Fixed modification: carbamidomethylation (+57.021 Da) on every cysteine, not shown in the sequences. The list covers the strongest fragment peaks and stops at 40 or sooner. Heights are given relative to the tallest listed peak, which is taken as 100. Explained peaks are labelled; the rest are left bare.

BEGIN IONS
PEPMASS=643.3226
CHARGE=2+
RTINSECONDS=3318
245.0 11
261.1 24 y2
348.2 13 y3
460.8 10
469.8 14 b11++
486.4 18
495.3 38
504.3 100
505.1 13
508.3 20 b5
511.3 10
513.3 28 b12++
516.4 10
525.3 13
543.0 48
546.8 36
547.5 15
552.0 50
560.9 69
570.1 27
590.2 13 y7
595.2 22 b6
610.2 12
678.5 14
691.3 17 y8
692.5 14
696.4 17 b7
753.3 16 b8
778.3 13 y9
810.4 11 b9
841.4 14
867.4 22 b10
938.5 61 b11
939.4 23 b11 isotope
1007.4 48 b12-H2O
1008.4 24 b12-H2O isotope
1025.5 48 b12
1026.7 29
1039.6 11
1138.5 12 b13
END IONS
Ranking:
  ALSHVSTGGGASLE (prob. 0.99)
Calculated monoisotopic mass: 1284.6310 Da
Backbone bonds with an ion: 9 of 13
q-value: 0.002
Protein: Phosphoglycerate kinase (pgk1, O60101)
Position in protein: 385-398
Observed mass: 1284.631 Da
Order not shown by the fragments: A1-V5

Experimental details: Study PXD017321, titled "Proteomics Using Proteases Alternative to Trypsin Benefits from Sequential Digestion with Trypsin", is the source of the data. Sampled organism(s): Schizosaccharomyces pombe OY26. Instrument: LTQ Orbitrap Elite (fragmentation by CID). Fragment tolerance: 0.5 m/z.